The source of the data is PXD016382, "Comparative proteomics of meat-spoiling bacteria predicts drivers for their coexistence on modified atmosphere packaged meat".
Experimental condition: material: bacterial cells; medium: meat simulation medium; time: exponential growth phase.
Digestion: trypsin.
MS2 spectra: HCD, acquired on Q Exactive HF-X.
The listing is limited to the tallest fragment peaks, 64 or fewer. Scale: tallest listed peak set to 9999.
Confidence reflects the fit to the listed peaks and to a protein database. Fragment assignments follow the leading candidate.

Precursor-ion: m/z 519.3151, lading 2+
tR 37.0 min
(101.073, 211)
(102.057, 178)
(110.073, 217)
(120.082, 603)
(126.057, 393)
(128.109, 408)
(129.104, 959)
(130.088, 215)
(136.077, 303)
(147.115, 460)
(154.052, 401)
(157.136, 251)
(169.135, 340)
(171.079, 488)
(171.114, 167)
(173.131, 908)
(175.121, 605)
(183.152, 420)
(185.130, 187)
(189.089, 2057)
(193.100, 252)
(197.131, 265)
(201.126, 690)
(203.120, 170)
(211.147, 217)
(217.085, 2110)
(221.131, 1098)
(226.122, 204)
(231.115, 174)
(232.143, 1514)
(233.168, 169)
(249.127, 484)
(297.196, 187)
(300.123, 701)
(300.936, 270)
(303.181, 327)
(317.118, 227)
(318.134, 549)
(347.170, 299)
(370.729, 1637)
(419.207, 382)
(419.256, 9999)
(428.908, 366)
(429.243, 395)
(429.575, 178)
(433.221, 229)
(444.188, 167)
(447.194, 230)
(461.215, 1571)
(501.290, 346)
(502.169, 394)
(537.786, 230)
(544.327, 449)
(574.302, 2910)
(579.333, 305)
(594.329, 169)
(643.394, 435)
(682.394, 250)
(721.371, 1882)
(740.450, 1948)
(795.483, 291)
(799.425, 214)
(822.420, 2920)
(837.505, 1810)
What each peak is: {"y1 +R": 175.121, "y2 +Q": 303.181, "y4 +QI": 544.327, "y5 +V": 643.394, "y6 +P": 740.450, "y6++": 370.729, "y7 +P": 837.505, "y7++": 419.256, "b2 +VT": 201.126, "a2": 173.131, "imm Q": 101.073}
Peptide call: VTPPVQIQR
Confidence: 99%
Modified residues: none; Molecular formula: C46H80N14O13; Species: Leuconostoc gelidum
Likely also present: SETFLNDGR, charge 2, m/z 519.75; its peaks: b2 217.085, y2 232.143, b3 318.134, y3 347.170, y4 461.215, y5 574.302, y6 721.371, y7 822.420